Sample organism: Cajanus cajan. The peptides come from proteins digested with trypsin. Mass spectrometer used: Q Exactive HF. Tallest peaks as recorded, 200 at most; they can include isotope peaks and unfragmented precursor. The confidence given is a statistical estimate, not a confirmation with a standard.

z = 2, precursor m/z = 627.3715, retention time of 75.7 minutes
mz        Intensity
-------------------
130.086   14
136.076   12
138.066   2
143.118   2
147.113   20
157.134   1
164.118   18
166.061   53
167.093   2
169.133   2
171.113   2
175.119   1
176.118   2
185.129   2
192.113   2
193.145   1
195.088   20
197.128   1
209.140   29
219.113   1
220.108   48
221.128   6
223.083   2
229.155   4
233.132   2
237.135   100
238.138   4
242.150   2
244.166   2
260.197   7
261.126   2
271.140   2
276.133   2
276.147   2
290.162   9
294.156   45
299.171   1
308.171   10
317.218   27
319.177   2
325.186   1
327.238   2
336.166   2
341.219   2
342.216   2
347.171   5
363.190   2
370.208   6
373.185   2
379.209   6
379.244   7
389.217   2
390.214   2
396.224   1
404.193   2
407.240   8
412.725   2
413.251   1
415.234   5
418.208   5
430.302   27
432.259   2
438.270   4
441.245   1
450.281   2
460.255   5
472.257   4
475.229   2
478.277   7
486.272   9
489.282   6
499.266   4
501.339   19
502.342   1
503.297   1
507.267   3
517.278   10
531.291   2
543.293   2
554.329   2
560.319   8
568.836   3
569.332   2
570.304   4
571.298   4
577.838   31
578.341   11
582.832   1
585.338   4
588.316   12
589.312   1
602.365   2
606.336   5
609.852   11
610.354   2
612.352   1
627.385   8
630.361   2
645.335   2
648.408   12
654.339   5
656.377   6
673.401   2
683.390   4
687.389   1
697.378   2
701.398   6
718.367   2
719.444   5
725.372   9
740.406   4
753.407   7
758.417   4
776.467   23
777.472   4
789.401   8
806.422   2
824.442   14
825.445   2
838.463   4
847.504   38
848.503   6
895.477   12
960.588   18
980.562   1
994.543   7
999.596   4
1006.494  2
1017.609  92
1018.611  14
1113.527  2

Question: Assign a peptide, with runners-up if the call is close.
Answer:
* VHGLAGAFALGLK (confidence 0.99)

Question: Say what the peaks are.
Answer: y1 +K 147.113, y2 +L 260.197, y3 +G 317.218, y4 +L 430.302, y5 +A 501.339, y6 +F 648.408, y7 +A 719.444, y8 +G 776.467, y9 +A 847.504, y10 +L 960.588, y11 +G 1017.609, y12++ +H 577.838, b2 +VH 237.135, b3 +G 294.156, b4 +L 407.240, b5 +A 478.277, b7 +GA 606.336, b8 +F 753.407, b9 +A 824.442, b9++ 412.725, b11 +LG 994.543, y1-NH3 130.086, b3-H2O 276.147, a2 209.140, a4 379.244, a5 450.281, a7 578.341, internal-GL-CO 143.118, internal-LA-CO 157.134, internal-HG-CO 167.093, internal-GL 171.113, internal-LA 185.129, internal-HG 195.088, internal-AF 219.113, internal-GLA 242.150, internal-GAF 276.133, internal-GLAG 299.171, internal-HGL 308.171, internal-AGAF 347.171, internal-HGLA 379.209, internal-FALG 389.217, b2 iso1 238.138, y5 iso1 502.342, y8 iso1 777.472, b9 iso1 825.445, y9 iso1 848.503, y11 iso1 1018.611

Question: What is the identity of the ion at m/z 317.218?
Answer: Identity of m/z 317.218: y3 - the last 3 residues (GLK), charge 1+.

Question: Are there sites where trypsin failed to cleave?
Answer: None present.

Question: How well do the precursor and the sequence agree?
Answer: The computed m/z is 627.3719; the error is therefore -0.6 ppm.

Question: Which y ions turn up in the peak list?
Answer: y1, y2, y3, y4, y5, y6, y7, y8, y9, y10, y11 and y12.